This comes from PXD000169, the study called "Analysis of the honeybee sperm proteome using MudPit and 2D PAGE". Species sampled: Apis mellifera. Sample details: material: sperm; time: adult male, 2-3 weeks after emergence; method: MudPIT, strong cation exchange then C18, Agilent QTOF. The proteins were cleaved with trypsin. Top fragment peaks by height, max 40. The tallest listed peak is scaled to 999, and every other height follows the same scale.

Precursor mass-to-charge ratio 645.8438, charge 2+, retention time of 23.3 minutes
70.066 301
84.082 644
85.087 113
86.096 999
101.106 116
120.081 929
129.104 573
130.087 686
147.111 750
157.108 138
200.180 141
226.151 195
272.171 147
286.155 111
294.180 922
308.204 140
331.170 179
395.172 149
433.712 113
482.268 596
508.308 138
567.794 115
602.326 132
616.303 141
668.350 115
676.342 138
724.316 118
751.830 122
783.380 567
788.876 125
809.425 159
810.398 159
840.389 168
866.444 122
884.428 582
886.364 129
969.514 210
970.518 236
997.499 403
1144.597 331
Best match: RPLDWDTLFK (prob. 0.99)
PTMs: none
Molecular formula: C61H91N15O16
Error: -2.9 ppm
Bond coverage: 7 of 9
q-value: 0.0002
Source protein: Pyruvate dehydrogenase E1 component subunit beta (LOC412522, A0A7M7RBA3)
Residues: 269-278
Protein's organism: Apis mellifera
Observed mass: 1289.673 Da
Peptide ends: one end was not made by the enzyme
Residues the ladder does not order: P2-D4
Identified fragments: imm. P = 70.066; imm. K-NH3 = 84.082; imm. K-NH3 M+1 = 85.087; imm. L/I = 86.096; imm. K = 101.106; imm. F = 120.081; y1-H2O+ = 129.104; y1-NH3+ = 130.087; y1+ = 147.111; y2+ = 294.180; b7-H2O++ = 433.712; b4+ = 482.268; y4+ = 508.308; y9++ = 567.794; b5+ = 668.350; b6+ = 783.380; y6+ = 809.425; b7-H2O+ = 866.444; b7+ = 884.428; a8+ = 969.514; a8+ M+1 = 970.518; b8+ = 997.499; b9+ = 1144.597